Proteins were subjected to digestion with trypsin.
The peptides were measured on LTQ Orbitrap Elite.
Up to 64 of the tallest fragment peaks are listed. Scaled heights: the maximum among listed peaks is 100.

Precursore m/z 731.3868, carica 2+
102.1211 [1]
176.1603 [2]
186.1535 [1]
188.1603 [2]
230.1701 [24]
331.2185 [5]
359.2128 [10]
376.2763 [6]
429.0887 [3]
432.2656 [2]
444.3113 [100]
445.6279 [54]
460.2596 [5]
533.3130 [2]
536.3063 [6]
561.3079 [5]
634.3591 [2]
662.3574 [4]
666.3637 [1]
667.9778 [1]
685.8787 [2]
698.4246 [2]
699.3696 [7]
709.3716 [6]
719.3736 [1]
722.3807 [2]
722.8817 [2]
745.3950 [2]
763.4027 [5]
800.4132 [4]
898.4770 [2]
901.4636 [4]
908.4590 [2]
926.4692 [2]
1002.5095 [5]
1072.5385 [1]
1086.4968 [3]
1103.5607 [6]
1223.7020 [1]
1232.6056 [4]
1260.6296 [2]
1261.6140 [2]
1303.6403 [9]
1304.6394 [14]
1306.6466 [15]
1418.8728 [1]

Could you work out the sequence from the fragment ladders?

A precursor at m/z 731.3868 with charge 2+ means a neutral mass of 1460.759 Da.

y ladder, starting at 19.018 for water plus a proton, read from the C-terminus:
y1 376.2763: +357.2585 = K(+229.16)
y2 536.3063: +160.0300 = C(+57.02)
y3 699.3696: +163.0633 = Y
y4 800.4132: +101.0436 = T
y5 901.4636: +101.0504 = T
y6 1002.5095: +101.0459 = T
y7 1103.5607: +101.0512 = T
The last y ion falls 358.21 short of MH+, which corresponds to E with the terminal +229.16

Beginning at a proton (1.007), read the b ions from the N-terminus:
b1 359.2128: +358.2055 = E with the terminal +229.16
b2 460.2596: +101.0468 = T
b3 561.3079: +101.0483 = T
b4 662.3574: +101.0495 = T
b5 763.4027: +101.0453 = T
b6 926.4692: +163.0665 = Y
b7 1086.4968: +160.0276 = C(+57.02)
From the end of the b ladder to the whole peptide (MH+, less water): 357.26 = K(+229.16)

Calculated mass 1460.759 Da; matched peptide (tmt)-ETTTTYC(cam)K(tmt).

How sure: 99%
Interpreted peaks:
y(1) +K(tmt)	376.2763
y(2) +C(cam)	536.3063
y(3) +Y	699.3696
y(4) +T	800.4132
y(5) +T	901.4636
y(6) +T	1002.5095
y(7) +T	1103.5607
b(1) +(tmt)-E	359.2128
b(2) +T	460.2596
b(3) +T	561.3079
b(4) +T	662.3574
b(5) +T	763.4027
b(6) +Y	926.4692
b(7) +C(cam)	1086.4968
b(5)-H2O	745.3950
b(6)-H2O	908.4590
a(1)	331.2185
a(2)	432.2656
a(3)	533.3130
a(4)	634.3591
a(6)	898.4770
precursor-H2O++	722.3807
cleaved tag	230.1701
precursor-H2O++ isotope	722.8817